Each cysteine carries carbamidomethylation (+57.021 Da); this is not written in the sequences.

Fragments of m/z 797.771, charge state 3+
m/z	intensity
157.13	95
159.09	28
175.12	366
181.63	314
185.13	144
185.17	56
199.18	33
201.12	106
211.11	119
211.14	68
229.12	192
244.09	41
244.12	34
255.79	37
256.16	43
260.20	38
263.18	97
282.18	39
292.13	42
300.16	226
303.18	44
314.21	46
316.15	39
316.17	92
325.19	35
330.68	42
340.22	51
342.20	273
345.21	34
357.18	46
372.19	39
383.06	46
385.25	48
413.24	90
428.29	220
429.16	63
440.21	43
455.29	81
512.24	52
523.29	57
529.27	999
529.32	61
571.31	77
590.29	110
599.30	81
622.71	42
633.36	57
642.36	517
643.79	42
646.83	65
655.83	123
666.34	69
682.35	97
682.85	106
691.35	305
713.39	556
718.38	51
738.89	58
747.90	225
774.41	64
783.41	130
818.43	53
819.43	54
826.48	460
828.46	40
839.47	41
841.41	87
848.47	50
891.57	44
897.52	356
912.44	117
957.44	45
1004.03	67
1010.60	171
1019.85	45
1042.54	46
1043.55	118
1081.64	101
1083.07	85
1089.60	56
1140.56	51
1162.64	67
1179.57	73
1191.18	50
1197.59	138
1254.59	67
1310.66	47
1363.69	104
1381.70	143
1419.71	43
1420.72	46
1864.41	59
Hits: {"ALDLGTFTGYSALALALALPEAGR": "99%"}
Explained intensity: 55%
Cleavages seen: 16 of 23
From protein: Catechol O-methyltransferase domain-containing protein 1 (Comtd1, G3GWR3)
Location: 106-129
Protein's organism: Cricetulus griseus
Observed mass: 2390.291 Da
Fragment annotation: y5 529.27 | y7 713.39 | y6 642.36 | y8 826.48 | y1 175.12 | y9 897.52 | LDL internal 342.20 | b3 300.16 | LD internal 229.12 | y10 1010.60 | b2 185.13 | b14 1381.70 | b12 1197.59 | LD-CO internal 201.12 | b14-H2O 1363.69 | y11 1081.64 | a2 157.13 | b4 413.24 | b6 571.31 | b12-H2O 1179.57 | LP internal 211.14 | b8 819.43 | y5-NH3 512.24 | b7 718.38 | a4 385.25 | b13 1310.66 | y3 303.18 | ALA internal 256.16 | y17-H2O++ 828.46 | ALP internal 282.18

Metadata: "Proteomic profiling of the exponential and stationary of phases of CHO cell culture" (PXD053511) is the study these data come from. The origin of the sample is Cricetulus griseus. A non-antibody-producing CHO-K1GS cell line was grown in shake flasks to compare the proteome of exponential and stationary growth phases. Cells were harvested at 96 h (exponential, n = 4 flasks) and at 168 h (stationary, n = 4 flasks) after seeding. Enzyme used for proteolysis: trypsin. Fragmentation: HCD; instrument: Orbitrap Eclipse.